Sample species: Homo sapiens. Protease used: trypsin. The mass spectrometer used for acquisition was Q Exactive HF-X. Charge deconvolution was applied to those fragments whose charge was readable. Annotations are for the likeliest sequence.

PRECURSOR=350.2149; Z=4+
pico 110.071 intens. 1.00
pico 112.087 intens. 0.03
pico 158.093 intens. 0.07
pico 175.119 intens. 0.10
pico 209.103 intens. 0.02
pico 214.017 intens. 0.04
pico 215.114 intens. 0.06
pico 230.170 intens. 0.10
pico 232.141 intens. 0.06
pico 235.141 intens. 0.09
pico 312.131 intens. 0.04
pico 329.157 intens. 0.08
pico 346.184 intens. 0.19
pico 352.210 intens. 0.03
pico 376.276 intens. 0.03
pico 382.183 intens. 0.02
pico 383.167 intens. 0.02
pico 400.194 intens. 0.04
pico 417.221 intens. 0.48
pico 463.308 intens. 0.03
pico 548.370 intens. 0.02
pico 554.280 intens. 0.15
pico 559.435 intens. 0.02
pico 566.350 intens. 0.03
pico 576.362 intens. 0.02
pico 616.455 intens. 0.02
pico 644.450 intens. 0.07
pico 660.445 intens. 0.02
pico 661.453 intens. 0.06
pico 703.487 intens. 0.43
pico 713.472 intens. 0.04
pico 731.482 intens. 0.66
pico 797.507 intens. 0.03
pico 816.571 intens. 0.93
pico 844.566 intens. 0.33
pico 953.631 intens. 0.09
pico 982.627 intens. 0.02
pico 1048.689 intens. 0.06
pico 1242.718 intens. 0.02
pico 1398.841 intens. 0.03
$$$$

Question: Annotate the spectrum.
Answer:
H immonium 110.071
a4 816.571
b3 731.482
y4 417.221
a3 703.487
b4 844.566
y3 346.184
y5 554.280
y1 175.119
cleaved tag 230.170
y3-NH3 329.157
y1-NH3 158.093
b2 644.450
y2 232.141
y2-NH3 215.114
b3-H2O 713.472
y4-NH3 400.194
R-NH3 immonium 112.087
a1 559.435
a2 616.455
internal HA 209.103

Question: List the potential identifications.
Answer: [+229.1629]-K[+229.1629]GSLHANGR
Confidence: 0.99
Lower-ranked matches: n/a

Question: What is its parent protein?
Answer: Ceruloplasmin (CP, P00450), residues 562 to 570.

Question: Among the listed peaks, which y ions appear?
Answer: y1, y2, y3, y4 and y5.

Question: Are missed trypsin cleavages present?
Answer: The peptide has 1, after K1.

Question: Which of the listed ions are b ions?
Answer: b2, b3 and b4.